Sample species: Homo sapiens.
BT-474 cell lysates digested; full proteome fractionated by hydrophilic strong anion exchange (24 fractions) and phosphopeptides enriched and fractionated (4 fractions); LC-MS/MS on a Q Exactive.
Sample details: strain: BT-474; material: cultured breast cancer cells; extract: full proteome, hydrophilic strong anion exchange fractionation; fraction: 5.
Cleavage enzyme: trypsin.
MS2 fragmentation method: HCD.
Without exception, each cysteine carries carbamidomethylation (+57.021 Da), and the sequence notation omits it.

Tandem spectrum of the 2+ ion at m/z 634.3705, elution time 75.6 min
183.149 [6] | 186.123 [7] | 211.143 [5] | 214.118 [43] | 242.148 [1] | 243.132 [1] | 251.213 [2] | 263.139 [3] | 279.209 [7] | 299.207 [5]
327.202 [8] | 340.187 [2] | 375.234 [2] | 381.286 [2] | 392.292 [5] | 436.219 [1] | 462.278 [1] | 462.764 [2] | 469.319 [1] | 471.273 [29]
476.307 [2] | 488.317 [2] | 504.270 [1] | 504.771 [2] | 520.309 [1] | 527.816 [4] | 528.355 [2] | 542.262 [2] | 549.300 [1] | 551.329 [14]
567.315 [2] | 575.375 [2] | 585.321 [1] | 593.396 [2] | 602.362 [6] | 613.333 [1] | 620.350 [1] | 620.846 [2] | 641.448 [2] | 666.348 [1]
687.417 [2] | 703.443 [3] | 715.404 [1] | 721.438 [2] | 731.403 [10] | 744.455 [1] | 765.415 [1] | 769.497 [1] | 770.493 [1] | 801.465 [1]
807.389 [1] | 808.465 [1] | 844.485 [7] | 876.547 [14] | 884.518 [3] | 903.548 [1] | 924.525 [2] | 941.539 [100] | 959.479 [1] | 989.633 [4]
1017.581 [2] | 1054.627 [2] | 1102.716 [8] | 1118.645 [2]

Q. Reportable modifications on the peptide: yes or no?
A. Yes. Reportable: carbamylation on the N-terminus.

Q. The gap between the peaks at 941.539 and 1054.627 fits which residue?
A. The interval measures 113.088 and matches leucine or isoleucine (L/I), residue mass 113.084.

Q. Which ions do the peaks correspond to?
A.
375.234 y3
488.317 y4
602.362 y5
731.403 y6
844.485 y7
941.539 y8
471.273 y8(2+)
1054.627 y9
527.816 y9(2+)
214.118 b2
327.202 b3
462.764 y8-NH3(2+)
186.123 a2
299.207 a3
183.149 internal-IP-CO
211.143 internal-IP
243.132 internal-LE
340.187 internal-PLE
567.315 internal-PLENL

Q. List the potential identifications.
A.
1) [+43.0058]-GIIPLENLSIR [confident]